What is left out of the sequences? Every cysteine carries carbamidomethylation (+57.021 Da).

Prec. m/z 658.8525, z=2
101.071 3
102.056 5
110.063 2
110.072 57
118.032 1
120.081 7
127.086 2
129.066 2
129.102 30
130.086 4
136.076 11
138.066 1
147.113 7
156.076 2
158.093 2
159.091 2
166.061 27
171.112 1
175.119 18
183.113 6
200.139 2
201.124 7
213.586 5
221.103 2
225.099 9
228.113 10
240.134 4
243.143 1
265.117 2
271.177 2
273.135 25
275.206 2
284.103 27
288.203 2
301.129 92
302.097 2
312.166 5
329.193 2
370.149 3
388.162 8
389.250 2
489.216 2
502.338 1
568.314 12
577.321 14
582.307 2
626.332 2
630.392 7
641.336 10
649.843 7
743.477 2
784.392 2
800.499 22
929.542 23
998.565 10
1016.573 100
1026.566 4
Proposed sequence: YHSEGIQLTIR - confident
Formula: C58H93N17O18
Mass error: +1.5 ppm
Source protein: Peroxidasin (DPMN_039541, A0A9D4CW58)
Precursor neutral mass: 1315.690 Da
Marked peaks: Q immonium = 101.071, E immonium = 102.056, H immonium = 110.072, Y immonium = 136.076, y1-NH3 = 158.093, int GI = 171.112, y1 = 175.119, int HS = 225.099, y2-NH3 = 271.177, a2 = 273.135, y2 = 288.203, b2 = 301.129, b3-H2O = 370.149, b3 = 388.162, y3 = 389.250, y4 = 502.338, y10-H2O^2 = 568.314, y10^2 = 577.321, y5 = 630.392, precursor-H2O^2 = 649.843, y6 = 743.477, y7 = 800.499, y8 = 929.542, y9-H2O = 998.565, y9 = 1016.573

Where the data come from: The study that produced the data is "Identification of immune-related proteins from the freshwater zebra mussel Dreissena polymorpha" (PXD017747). Source organism: Dreissena polymorpha. Protease: trypsin. The peptides were measured on Q Exactive HF.